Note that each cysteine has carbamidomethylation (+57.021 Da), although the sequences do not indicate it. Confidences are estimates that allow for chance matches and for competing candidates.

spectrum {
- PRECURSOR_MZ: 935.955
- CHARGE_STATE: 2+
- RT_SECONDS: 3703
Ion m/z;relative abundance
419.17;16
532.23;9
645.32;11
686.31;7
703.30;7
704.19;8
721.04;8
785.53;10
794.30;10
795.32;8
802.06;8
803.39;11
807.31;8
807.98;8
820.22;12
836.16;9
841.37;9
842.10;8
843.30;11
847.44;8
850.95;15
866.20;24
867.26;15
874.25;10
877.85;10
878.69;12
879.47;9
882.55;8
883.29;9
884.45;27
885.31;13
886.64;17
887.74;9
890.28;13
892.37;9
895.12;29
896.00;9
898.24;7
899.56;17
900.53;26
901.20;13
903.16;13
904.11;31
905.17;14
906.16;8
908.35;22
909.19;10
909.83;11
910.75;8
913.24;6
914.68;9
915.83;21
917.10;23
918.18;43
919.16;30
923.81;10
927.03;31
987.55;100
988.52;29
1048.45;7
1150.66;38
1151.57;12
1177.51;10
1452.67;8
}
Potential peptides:
  LGMGTNM[Oxidation]YPSSALLGQSK, about even, 60%
  LGM[Oxidation]GTNMYPSSALLGQSK, about even, 40%
The doubt is over which residue is modified.
Ions assigned (best match): 987.55 y(10)+, 1150.66 y(11)+, 927.03 prec-H2O++, 988.52 y(10)+ iso1, 884.45 b(8)+, 419.17 y(4)+, 850.95 y(16)++, 885.31 b(8)+ iso1, 890.28 y(9)+, 1151.57 y(11)+ iso1, 803.39 y(8)+, 645.32 y(6)+, 785.53 y(15)++ or y(8)-H2O+, 532.23 y(5)+, 1452.67 b(14)+, 704.19 b(7)-NH3+, 842.10 y(16)-H2O++, 703.30 b(7)-H2O+

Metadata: The digesting enzyme was trypsin. Method used for fragmentation: CID. MS2 resolution: low (0.5 m/z tolerance).